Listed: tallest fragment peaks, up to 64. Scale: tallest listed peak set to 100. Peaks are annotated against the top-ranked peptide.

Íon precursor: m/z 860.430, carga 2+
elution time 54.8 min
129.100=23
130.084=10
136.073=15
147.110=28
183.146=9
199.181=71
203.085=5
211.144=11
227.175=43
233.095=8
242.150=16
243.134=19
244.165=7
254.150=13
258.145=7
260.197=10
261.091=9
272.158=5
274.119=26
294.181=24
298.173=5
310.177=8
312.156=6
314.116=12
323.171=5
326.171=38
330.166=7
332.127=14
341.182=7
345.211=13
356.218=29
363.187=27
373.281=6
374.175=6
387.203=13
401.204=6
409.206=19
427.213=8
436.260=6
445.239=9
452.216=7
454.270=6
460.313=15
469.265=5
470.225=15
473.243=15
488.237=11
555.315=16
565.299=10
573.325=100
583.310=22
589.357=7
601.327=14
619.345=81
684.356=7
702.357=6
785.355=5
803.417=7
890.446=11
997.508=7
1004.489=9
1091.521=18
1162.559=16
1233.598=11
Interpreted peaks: y1 = 147.110, y3 = 363.187, y5 = 573.325, y7 = 803.417, y8 = 890.446, y9 = 1004.489, y10 = 1091.521, y11 = 1162.559, y12 = 1233.598, b2 = 227.175, b3 = 356.218, y2-H2O = 258.145, y5-H2O = 555.315, y6-H2O = 684.356, a2 = 199.181, internal-LSE-H2O = 312.156, internal-EMA-H2O = 314.116, internal-LSE = 330.166, internal-EMA = 332.127, internal-IEM = 374.175
ID: LIEMAASNSTEPLSEK (0.99)
Mods: none
Formula: C72H122N18O28S
Matched intensity: 43%
From protein: Protein translocase subunit SecD (secD, Q73PW4)
Precursor neutral mass: 1718.845 Da
Stretches of unproven order: T10-E11, P12-L13, S14-E15

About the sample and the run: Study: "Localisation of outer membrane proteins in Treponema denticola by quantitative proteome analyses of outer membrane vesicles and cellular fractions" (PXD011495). The sample was taken from Treponema denticola ATCC 35405. Sample details: strain: ATCC 35405. Digested with trypsin. Instrument | Q Exactive.